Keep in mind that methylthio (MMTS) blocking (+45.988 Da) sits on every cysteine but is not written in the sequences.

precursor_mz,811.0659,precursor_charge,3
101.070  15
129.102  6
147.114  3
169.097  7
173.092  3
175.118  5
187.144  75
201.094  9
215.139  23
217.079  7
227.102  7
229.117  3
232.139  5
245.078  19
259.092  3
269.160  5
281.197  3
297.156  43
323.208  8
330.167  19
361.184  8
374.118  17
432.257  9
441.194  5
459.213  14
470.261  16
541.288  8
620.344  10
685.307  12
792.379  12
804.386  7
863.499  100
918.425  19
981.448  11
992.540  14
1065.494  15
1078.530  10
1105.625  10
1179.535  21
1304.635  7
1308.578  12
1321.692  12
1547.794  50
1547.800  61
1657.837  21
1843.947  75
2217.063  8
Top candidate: TLDEEPAQPESELEPPKAPEPK (almost certain)
Modifications: none | Chemical formula: C106H167N25O40 | Monoisotopic mass: 2430.1802 Da | Share of listed intensity explained: 75% | Bond coverage: 13 of 21 | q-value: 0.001 | Source protein: Thioredoxin domain-containing protein 5 (TXNDC5, A0AAD8GDR2) | Location: 142-163 | Measured neutral mass: 2430.176 Da
Annotation:
* 863.499 = y8
* 187.144 = a2
* 1843.947 = y17
* 1547.794 = y14
* 297.156 = internal PAQ
* 215.139 = b2
* 1657.837 = y15-H2O
* 330.167 = b3
* 245.078 = internal DE
* 374.118 = internal DEE
* 470.261 = y4
* 101.070 = immonium Q
* 992.540 = y9
* 459.213 = b4
* 685.307 = b6
* 1321.692 = y12
* 1308.578 = b12-H2O
* 981.448 = b9
* 620.344 = internal PPKAPE
* 1105.625 = y10
* 432.257 = y8++
* 323.208 = internal PPK
* 2217.063 = y20
* 169.097 = internal PA
* 227.102 = internal EP
* 129.102 = y1-H2O
* 441.194 = b4-H2O
* 147.114 = y1
* 259.092 = internal EE
* 229.117 = internal LD

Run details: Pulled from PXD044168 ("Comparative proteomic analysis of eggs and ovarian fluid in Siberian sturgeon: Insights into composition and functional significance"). The sample was taken from Acipenser baerii. Comparative proteomic study of eggs and ovarian fluid collected from the same five hormonally stimulated Siberian sturgeon females in the spawning season. The aim was to characterise the protein composition of both materials and identify differentially abundant proteins and their functions. Proteolysis: trypsin. Spectra from Orbitrap Exploris 480.